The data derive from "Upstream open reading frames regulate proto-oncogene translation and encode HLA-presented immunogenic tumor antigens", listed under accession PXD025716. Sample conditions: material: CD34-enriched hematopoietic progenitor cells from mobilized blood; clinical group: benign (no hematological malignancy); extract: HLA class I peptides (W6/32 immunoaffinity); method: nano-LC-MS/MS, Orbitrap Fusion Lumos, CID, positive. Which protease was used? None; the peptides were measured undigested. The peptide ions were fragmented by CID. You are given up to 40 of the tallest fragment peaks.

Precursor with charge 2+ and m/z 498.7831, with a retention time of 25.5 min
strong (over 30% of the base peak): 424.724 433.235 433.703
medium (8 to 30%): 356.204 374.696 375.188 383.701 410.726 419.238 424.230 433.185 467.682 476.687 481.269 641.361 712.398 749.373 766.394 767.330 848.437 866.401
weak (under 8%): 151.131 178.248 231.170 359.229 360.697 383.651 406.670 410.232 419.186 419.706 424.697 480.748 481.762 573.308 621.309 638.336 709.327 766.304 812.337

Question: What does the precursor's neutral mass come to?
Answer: A neutral mass of 995.552 Da follows from (m/z − 1.00728) × 2.

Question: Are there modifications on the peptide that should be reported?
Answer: No, none.

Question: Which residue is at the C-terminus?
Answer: Residue: leucine or isoleucine (L/I).

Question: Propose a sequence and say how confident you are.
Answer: QRAPGQQVL [firm, 99%]

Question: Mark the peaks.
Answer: 231.170 (y2+) | 356.204 (b3+) | 359.229 (y3+) | 374.696 (b7-H2O++) | 375.188 (b7-NH3++) | 383.701 (b7++) | 424.230 (b8-H2O++) | 424.724 (b8-NH3++) | 433.235 (b8++) | 621.309 (b6-NH3+) | 638.336 (b6+) | 641.361 (y6+) | 712.398 (y7+) | 749.373 (b7-NH3+) | 766.394 (b7+) | 848.437 (b8-NH3+)